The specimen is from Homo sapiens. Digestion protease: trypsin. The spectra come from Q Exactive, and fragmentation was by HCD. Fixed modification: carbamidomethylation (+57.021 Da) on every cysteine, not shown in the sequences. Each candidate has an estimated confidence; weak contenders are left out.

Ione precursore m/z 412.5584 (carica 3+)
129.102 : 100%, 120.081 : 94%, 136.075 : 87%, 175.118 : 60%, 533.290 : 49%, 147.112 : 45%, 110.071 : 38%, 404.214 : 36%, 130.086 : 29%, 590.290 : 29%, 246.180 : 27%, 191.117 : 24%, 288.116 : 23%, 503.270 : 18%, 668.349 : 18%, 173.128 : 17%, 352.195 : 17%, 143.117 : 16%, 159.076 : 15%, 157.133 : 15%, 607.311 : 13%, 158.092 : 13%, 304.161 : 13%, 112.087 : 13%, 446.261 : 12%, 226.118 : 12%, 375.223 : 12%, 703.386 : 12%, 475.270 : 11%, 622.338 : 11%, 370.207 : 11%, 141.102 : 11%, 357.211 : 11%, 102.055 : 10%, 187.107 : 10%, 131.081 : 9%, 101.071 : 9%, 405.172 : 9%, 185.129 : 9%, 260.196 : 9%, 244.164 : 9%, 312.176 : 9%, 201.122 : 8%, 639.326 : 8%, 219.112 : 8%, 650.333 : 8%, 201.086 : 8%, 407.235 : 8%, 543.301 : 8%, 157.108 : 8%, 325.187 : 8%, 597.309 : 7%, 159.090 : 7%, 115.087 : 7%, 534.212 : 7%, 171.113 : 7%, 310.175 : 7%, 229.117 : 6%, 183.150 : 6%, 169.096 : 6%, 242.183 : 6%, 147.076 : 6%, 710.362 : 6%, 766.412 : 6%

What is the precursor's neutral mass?
Neutral mass = 3 × (m/z − 1.00728) = 1234.653 Da.

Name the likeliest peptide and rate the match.
KGPSYGLSAEVK (99%)

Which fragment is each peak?
102.055	immonium E
129.102	y1-18
130.086	y1-17
136.075	immonium Y
147.112	y1
169.096	b2-17
246.180	y2
288.116	internal SAE
352.195	b7^2
357.211	y3-18
370.207	b4
375.223	y3
405.172	internal GPSY
446.261	y4
533.290	y5
590.290	b6

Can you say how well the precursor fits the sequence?
Theoretical m/z = 412.5592, thus error = -1.9 ppm.

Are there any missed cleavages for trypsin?
1 skipped, after K1.

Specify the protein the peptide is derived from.
Calponin-2 (CNN2, Q99439), residues 8 to 19 (shared; other genes: 1).